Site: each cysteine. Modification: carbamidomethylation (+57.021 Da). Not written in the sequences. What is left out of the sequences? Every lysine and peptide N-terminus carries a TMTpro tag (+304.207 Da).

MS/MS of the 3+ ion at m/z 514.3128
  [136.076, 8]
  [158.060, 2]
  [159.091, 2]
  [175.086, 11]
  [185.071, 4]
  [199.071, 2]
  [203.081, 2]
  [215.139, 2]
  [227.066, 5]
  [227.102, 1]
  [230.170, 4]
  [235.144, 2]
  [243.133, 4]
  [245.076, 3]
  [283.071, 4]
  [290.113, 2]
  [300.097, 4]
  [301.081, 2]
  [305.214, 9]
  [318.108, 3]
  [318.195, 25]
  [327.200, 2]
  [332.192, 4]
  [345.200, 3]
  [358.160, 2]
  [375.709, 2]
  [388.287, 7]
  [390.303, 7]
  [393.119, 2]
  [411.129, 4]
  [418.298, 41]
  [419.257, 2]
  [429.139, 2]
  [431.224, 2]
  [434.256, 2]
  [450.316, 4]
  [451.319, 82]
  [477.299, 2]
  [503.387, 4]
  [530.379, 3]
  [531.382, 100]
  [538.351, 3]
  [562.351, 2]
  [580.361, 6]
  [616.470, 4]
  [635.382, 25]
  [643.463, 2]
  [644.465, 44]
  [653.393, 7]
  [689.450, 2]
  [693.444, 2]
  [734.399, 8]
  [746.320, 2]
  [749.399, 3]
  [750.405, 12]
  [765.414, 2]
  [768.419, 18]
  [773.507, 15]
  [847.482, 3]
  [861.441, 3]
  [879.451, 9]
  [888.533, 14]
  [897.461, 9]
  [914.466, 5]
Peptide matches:
1. ILIEDW(ox)K, probability 90%
Modifications: oxidation on W6; Molecular formula: C60[13C]14H119N11[15N]4O19; Calculated monoisotopic mass: 1539.9158 Da; Explained intensity: 74%; Bonds covered: 6 of 6; From protein: Glucosidase 2 subunit beta (PRKCSH, P14314); Species: Homo sapiens; Measured neutral mass: 1539.917 Da; Residues whose order the peaks leave open: none
Fragment ions:
| m/z | ion |
|---|---|
| 451.319 | y1 |
| 653.393 | y2 |
| 327.200 | y2++ |
| 768.419 | y3 |
| 897.461 | y4 |
| 418.298 | b1 |
| 531.382 | b2 |
| 644.465 | b3 |
| 773.507 | b4 |
| 888.533 | b5 |
| 635.382 | y2-H2O |
| 750.405 | y3-H2O |
| 375.709 | y3-H2O++ |
| 879.451 | y4-H2O |
| 390.303 | a1 |
| 503.387 | a2 |
| 616.470 | a3 |
| 215.139 | internal IE-CO |
| 227.066 | internal ED-H2O |
| 243.133 | internal IE |
| 245.076 | internal ED |
| 290.113 | internal DW(ox)-CO |
| 318.108 | internal DW(ox) |
| 358.160 | internal IED |
| 159.091 | Imm-W |
| 305.214 | tag ion |

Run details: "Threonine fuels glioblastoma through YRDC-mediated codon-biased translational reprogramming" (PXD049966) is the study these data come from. Sample species: Homo sapiens. Experimental condition: strain: GSC456; material: glioblastoma stem cells; health: glioblastoma; fraction: 04. Digest: trypsin. Acquired on Orbitrap Fusion Lumos with HCD.